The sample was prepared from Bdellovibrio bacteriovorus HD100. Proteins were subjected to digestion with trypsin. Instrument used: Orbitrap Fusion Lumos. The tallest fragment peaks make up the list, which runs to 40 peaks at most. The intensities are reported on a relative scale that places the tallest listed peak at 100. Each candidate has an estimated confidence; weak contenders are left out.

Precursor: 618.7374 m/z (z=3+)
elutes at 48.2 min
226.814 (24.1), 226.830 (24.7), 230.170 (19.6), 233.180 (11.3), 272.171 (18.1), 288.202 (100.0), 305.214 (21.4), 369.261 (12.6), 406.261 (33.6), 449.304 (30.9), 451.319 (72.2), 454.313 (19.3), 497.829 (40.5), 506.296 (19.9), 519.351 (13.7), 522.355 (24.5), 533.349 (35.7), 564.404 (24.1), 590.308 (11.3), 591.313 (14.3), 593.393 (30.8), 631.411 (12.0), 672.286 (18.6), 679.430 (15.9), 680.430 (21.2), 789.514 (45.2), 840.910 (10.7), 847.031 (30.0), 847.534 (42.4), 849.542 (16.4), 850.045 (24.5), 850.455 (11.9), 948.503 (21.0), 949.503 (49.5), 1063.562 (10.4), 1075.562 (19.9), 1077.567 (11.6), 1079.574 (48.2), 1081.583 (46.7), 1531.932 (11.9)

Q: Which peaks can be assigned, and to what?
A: {"y1": 451.319, "y2": 522.355, "y3": 593.393, "y5": 789.514, "b1++": 369.261, "b3++": 454.313, "b4++": 497.829, "b5++": 533.349, "b7++": 631.411, "tag ion": 305.214}

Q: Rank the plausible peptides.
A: (+304.21)-K(+304.21)VASAPVAAK(+304.21)
Probability: 99%
Next best: none

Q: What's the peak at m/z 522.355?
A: The identity of the m/z 522.355 peak is y2: the last 2 residues (AK), charge 1+.

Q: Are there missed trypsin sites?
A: Number missed: 1, directly after K1.

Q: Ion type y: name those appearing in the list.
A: y1, y2, y3 and y5.